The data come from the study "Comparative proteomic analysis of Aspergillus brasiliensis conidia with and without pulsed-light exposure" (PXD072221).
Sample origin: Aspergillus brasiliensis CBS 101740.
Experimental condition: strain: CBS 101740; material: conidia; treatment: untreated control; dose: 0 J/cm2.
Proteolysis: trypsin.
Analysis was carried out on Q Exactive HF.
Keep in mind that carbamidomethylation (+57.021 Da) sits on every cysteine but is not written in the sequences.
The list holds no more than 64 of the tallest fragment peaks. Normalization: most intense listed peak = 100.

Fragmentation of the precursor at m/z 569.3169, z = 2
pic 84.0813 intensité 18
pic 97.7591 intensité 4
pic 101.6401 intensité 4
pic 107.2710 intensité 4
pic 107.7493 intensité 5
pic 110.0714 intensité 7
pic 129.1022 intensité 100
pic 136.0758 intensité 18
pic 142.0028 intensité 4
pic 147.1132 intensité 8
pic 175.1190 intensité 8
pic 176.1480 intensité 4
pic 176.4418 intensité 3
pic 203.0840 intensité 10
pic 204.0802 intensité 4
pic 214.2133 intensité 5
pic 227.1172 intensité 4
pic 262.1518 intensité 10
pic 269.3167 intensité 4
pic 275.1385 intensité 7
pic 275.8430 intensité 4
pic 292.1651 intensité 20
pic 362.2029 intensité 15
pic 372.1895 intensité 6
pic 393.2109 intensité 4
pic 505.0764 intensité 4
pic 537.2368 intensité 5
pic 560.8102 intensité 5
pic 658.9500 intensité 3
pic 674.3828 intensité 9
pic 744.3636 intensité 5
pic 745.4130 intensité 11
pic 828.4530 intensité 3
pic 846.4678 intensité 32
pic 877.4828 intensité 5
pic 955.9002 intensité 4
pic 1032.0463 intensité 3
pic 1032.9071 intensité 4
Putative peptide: YKTAAQISQK (near certain, 99%)
Monoisotopic mass: 1136.6190 Da | Error: +0.2 ppm | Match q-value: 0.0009 | Source protein: Peptidase M24 domain-containing protein (ASPBRDRAFT_210969, A0A1L9U6A5) | Precursor neutral mass: 1136.619 Da
Peaks accounted for:
84.0813 imm K-NH3
129.1022 y1-H2O+
136.0758 imm Y
147.1132 y1+
275.1385 b2-NH3+
292.1651 b2+
362.2029 y3+
372.1895 internal TAAQ
393.2109 b3+
674.3828 y6+
745.4130 y7+
828.4530 y8-H2O+
846.4678 y8+